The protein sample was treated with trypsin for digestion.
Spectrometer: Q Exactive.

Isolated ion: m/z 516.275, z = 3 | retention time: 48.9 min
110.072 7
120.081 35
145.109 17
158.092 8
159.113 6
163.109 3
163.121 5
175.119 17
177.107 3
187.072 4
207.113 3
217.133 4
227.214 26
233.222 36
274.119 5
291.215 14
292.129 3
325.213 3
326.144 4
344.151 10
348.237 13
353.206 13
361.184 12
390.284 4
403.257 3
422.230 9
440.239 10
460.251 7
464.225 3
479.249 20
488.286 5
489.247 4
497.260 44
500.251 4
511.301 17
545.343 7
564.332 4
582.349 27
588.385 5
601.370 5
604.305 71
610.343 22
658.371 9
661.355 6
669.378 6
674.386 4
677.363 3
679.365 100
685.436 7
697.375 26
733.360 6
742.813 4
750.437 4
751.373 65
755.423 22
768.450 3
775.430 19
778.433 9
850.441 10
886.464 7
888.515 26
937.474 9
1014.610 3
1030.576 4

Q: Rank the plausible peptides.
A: {"[iTRAQ4plex]-AHSGLSVFSGVGER": "almost certain, 99%"}

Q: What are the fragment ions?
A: [(110.072, "imm. H"), (120.081, "imm. F"), (145.109, "whole tag"), (158.092, "y1-NH3"), (175.119, "y1"), (177.107, "b2^2"), (187.072, "internal-GE"), (274.119, "internal-FSG-H2O"), (292.129, "internal-FSG"), (325.213, "a2"), (353.206, "b2"), (361.184, "y3"), (422.230, "b3-H2O"), (440.239, "b3"), (460.251, "y4"), (479.249, "b4-H2O"), (497.260, "b4"), (500.251, "y5-NH3"), (582.349, "a5"), (604.305, "y6"), (610.343, "b5"), (669.378, "a6"), (679.365, "b6-H2O"), (697.375, "b6"), (733.360, "y7-H2O"), (751.373, "y7"), (778.433, "b7-H2O"), (850.441, "y8"), (937.474, "y9")]

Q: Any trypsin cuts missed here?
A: No, none.

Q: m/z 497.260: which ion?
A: The annotation at m/z 497.260 is b4, which stands for the first 4 residues (AHSG), charge 1+.

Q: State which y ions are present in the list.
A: y1, y3, y4, y6, y7, y8 and y9.